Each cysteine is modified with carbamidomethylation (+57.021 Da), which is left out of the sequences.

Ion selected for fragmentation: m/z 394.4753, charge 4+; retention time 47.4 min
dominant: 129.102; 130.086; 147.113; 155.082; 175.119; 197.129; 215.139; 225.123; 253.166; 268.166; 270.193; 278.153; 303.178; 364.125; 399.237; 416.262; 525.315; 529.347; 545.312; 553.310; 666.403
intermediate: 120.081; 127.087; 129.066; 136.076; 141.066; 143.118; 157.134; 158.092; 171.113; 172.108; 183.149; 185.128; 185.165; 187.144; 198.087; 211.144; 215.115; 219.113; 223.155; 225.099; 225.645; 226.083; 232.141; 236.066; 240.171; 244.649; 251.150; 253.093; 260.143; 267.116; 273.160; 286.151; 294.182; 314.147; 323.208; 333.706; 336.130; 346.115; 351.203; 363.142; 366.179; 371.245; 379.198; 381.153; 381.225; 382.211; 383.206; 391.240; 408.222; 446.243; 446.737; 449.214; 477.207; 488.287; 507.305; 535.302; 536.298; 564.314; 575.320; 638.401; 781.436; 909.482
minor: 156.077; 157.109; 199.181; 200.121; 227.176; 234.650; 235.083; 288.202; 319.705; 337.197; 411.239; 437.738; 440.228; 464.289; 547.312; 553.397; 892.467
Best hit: LREPGIQDHILAGR
Assignment confidence: 99%
PTMs: none
Chemical formula: C68H115N23O20
Calculated mass: 1573.8689 Da
Bonds covered: 10 of 13
Precursor neutral mass: 1573.872 Da
Order taken from the database: L1-R2, P4-G5, I6-Q7
Assignments: y1+ (175.119), y2+ (232.141), y3+ (303.178), y4+ (416.262), y5+ (529.347), y7+ (781.436), b2+ (270.193), b3+ (399.237), b3++ (200.121), b5+ (553.310), b8+ (909.482), y1-H2O+ (157.109), y1-NH3+ (158.092), y2-NH3+ (215.115), y3-NH3+ (286.151), b2-NH3+ (253.166), b2-NH3++ (127.087), b3-H2O+ (381.225), b3-NH3+ (382.211), b5-H2O+ (535.302), b8-H2O++ (446.243), a3+ (371.245), a5+ (525.315), internal-PGI (268.166), internal-DHI (366.179), internal-QDH (381.153), internal-REP (383.206), internal-REPG (440.228)

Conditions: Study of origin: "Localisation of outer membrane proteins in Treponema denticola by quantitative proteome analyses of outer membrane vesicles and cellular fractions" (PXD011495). Sample species: Treponema denticola ATCC 35405. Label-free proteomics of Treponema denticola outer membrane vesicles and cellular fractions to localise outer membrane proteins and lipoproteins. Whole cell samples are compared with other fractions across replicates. The sample: strain: ATCC 35405. Digestion: trypsin. MS2 spectra: HCD, acquired on Q Exactive.